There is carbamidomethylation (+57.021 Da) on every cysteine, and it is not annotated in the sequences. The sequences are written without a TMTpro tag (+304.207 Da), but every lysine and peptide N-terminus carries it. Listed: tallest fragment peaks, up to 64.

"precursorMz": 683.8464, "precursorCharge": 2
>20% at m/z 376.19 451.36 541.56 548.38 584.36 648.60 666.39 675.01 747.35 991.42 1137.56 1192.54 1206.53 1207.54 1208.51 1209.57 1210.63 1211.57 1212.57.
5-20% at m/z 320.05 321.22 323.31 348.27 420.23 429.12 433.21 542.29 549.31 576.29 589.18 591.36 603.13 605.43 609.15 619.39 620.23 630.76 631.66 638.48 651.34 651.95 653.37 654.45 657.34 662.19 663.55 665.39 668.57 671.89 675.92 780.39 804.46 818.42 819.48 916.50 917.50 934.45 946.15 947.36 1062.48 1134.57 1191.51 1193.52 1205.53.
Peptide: AGWQGLCDR (high, 99%)
Elemental formula: C52[13C]7H92N16[15N]2O17S | Precursor error: -0.1 ppm | Share of listed intensity explained: 23% | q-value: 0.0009 | Protein: Serine/threonine-protein kinase Nek3 (NEK3, P51956) | Protein's organism: Homo sapiens | Neutral mass: 1365.678 Da | Order taken from the database: C7-D8
Peak identities: [(620.23, "y5+"), (934.45, "y7+"), (991.42, "y8+"), (376.19, "b1+"), (433.21, "b2+"), (619.39, "b3+"), (747.35, "b4+"), (804.46, "b5+"), (917.50, "b6+"), (1192.54, "b8+"), (603.13, "y5-NH3+"), (348.27, "a1+"), (591.36, "a3+"), (675.01, "prec-H2O++"), (1193.52, "b8+ isotope")]

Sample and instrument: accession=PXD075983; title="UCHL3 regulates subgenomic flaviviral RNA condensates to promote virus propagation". The origin of the sample is Homo sapiens. Biotin-labelled proteins captured on streptavidin magnetic beads, eluted by boiling, digested, TMT labelled, peptides fractionated; LC-MS/MS on Q Exactive Orbitrap. Sample details: strain: HEK293; material: streptavidin pulldown of cell lysate; extract: biotinylated proteins (BASU proximity labelling, streptavidin enrichment); mixed conditions: ZIKV sfRNA-BoxB or control RNA motif, Zika virus or mock infection. The protease here was trypsin. Instrument = Q Exactive HF; fragmentation = CID. Expect fragment mass errors of up to 0.5 m/z.